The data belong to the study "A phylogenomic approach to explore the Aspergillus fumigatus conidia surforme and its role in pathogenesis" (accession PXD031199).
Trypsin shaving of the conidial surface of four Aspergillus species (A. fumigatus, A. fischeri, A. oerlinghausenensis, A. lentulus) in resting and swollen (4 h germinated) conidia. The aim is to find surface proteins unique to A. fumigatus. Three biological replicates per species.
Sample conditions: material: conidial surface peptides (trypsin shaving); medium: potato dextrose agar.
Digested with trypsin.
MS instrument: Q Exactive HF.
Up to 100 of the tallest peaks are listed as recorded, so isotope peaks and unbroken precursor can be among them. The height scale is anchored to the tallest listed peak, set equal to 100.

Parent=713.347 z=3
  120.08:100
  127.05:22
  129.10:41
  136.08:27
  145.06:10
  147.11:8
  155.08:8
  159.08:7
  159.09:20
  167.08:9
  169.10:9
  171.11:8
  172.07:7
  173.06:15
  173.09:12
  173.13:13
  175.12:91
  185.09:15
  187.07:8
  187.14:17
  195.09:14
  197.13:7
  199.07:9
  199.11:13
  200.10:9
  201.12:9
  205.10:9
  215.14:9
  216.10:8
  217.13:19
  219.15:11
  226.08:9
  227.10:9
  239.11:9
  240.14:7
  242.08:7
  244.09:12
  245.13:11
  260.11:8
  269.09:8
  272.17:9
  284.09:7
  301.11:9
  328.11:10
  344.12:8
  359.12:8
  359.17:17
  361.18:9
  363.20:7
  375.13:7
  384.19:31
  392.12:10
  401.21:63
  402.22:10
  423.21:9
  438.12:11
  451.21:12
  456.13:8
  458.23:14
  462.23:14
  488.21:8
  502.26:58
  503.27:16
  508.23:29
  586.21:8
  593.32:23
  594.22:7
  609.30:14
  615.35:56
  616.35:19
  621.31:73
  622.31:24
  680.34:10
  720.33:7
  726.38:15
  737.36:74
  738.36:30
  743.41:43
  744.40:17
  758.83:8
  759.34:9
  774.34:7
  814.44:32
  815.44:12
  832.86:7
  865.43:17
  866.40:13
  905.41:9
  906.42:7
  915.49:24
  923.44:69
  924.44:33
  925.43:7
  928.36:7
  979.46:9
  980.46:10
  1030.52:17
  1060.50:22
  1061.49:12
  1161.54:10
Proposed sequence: GGQAHGLPFNEDTAQLTPER (confidence 99%)
PTMs: none | Chemical formula: C91H140N28O32 | Explained intensity: 54% | Backbone bonds with an ion: 13 of 19 | Measured neutral mass: 2137.019 Da | Termini: one end was not made by the enzyme
Ion assignments: F immonium = 120.08, int TA-H2O = 155.08, int GL = 171.11, int TA = 173.09, y1 = 175.12, int LT-CO = 187.14, int HG = 195.09, int LT-H2O = 197.13, int TP = 199.11, int QA = 200.10, int LT = 215.14, int NE-CO = 216.10, int PF-CO = 217.13, b3-NH3 = 226.08, int PE = 227.10, int NE = 244.09, int PF = 245.13, int PFN = 359.17, y6-H2O^2 = 363.20, y3-NH3 = 384.19, y3 = 401.21, y3+i = 402.22, a5 = 423.21, b5 = 451.21, y4 = 502.26, y4+i = 503.27, b6 = 508.23, a7 = 593.32, y5 = 615.35, y5+i = 616.35, b7 = 621.31, b7+i = 622.31, y6-NH3 = 726.38, y6 = 743.41, y7 = 814.44, y7+i = 815.44, b9 = 865.43, y8 = 915.49, b10 = 979.46, y9 = 1030.52